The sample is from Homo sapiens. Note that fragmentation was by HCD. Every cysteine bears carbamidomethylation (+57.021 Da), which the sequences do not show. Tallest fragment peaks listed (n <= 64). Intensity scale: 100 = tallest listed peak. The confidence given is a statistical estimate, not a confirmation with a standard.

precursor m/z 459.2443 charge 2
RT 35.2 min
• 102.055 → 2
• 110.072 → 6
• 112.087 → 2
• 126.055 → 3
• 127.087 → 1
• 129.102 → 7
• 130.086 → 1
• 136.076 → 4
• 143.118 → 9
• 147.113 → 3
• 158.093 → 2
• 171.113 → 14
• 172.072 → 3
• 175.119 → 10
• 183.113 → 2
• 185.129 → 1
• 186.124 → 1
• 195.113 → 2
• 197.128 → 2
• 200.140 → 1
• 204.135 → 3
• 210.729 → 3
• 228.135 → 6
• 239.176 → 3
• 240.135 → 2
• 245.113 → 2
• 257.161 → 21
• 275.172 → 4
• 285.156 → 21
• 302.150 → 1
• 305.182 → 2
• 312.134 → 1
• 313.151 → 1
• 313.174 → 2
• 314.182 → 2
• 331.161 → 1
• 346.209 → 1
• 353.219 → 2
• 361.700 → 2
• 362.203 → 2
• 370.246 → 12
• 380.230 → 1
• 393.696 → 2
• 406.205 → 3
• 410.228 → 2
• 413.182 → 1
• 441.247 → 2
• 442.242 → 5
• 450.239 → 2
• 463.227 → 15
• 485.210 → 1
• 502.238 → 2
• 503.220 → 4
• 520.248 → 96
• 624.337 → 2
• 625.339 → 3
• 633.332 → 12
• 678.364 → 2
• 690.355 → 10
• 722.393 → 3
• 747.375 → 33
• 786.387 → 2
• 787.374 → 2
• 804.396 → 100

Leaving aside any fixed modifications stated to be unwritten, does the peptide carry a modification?
Nope.

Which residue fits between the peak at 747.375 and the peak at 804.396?
The gap amounts to 57.021; the matching residue is glycine (G) at residue mass 57.021.

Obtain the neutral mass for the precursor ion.
Take the m/z, subtract 1.00728, multiply what remains by 2, and you get 916.474 Da.

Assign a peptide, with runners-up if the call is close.
1. IGGGIGGGSSR, probability 99%

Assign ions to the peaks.
immonium R-NH3 112.087
a2 143.118
y1-NH3 158.093
b2 171.113
internal GGG 172.072
y1 175.119
a3 200.140
b3 228.135
a4 257.161
b4 285.156
b5-H2O 380.230
y10-H2O^2+ 393.696
y4 406.205
p-H2O^2+ 450.239
y5 463.227
y6-H2O 502.238
y6-NH3 503.220
y6 520.248
y7 633.332
y8 690.355
y9 747.375
y10-H2O 786.387
y10-NH3 787.374
y10 804.396

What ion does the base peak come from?
m/z 804.396 is assigned as y10, that is, the last 10 residues (GGGIGGGSSR), charge 1+.

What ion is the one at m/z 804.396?
That's y10 at m/z 804.396, in other words the last 10 residues (GGGIGGGSSR), charge 1+.

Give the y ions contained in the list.
y1, y4, y5, y6, y7, y8, y9 and y10.